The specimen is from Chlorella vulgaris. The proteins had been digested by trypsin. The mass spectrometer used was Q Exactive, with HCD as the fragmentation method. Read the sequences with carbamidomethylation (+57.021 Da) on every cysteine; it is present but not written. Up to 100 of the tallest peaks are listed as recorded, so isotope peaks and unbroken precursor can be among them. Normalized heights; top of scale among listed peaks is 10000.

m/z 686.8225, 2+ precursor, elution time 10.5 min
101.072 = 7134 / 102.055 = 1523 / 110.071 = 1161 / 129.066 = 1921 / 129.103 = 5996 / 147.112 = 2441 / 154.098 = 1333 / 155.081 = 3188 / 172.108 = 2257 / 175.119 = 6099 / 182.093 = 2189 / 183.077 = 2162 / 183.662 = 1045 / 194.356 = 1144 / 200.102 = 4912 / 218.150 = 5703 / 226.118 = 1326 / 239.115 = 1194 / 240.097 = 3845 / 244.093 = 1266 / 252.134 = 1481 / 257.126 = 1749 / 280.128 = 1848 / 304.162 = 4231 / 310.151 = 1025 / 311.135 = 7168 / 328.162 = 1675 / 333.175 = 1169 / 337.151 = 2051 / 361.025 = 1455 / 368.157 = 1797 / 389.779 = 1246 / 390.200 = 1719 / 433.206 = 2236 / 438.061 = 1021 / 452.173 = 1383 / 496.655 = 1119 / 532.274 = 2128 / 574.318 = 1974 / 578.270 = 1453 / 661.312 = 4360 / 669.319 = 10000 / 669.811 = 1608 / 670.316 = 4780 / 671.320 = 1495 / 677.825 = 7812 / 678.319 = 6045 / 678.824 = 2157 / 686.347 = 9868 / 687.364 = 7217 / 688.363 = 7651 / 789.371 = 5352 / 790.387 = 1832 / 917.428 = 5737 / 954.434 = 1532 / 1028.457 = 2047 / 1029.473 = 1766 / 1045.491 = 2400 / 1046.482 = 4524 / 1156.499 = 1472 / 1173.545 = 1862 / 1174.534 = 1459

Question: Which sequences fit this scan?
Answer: QAQQQQEVEER
Reliability: 90%

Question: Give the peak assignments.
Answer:
* 101.072 = a1
* 102.055 = imm. E
* 172.108 = a2
* 175.119 = y1
* 182.093 = b2-H2O
* 183.077 = b2-NH3
* 200.102 = b2
* 257.126 = int. QQ
* 304.162 = y2
* 310.151 = b3-H2O
* 311.135 = b3-NH3
* 328.162 = b3
* 433.206 = y3
* 532.274 = y4
* 578.270 = y9-H2O++
* 661.312 = y5
* 677.825 = p-H2O++
* 789.371 = y6
* 917.428 = y7
* 1028.457 = y8-NH3
* 1045.491 = y8
* 1173.545 = y9